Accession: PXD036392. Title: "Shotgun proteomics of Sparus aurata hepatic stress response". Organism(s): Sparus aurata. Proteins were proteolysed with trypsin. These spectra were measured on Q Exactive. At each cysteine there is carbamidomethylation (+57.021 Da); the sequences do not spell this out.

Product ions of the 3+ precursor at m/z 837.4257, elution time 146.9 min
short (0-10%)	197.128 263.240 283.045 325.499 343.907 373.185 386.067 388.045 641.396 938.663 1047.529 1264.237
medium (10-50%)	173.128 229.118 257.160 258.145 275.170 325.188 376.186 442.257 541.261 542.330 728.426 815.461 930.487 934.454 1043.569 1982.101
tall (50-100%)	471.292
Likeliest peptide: IATSDALDFLSEGFLDSSVAPVQK
Probability correct: 0.90
Also possible: none
PTMs: none; Elemental formula: C112H176N26O39; Calculated monoisotopic mass: 2509.2588 Da; Error: -1.4 ppm; From protein: Calpastatin (cast, A0A671UB59); Species: Sparus aurata; Observed mass: 2509.255 Da; Stretches of unproven order: I1-F9, S11-F14, P21-V22, Q23-K24
Peak labels:
197.128	internal-PV
229.118	internal-LD
257.160	y2-H2O
258.145	y2-NH3
275.170	y2
325.188	internal-PVQ
376.186	internal-LDF
471.292	y4
541.261	b6-H2O
542.330	y5
641.396	y6
728.426	y7
815.461	y8
930.487	y9
934.454	b9
1043.569	y10
1047.529	b10